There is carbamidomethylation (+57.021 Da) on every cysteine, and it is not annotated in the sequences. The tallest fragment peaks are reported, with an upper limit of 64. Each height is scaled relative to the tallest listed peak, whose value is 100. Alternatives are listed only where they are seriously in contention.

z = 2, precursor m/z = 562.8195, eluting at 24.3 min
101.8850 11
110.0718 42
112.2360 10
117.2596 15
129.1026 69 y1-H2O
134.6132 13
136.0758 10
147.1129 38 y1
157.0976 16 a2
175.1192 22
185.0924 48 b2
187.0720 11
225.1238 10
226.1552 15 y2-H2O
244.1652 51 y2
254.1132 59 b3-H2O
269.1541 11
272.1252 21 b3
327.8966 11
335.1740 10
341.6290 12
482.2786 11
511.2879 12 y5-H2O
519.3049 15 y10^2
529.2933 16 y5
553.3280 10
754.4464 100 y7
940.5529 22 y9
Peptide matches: {"SPSVPKSPTPK": "high, 99%"}
Bonds covered: 7 of 10 | Protein: Alpha-parvin (PARVA, Q9NVD7) | Location: 8-18 | Observed mass: 1123.624 Da | Order not fixed by the main ion series: P5-K6, S7-T9

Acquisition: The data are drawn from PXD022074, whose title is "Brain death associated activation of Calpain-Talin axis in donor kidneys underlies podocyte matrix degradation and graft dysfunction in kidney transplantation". organism=Homo sapiens. Sample conditions: run type: fraction series; material: kidney cortex biopsy, pooled; fraction: gel slice 14. The protease used was trypsin. The spectra were recorded on Q Exactive HF.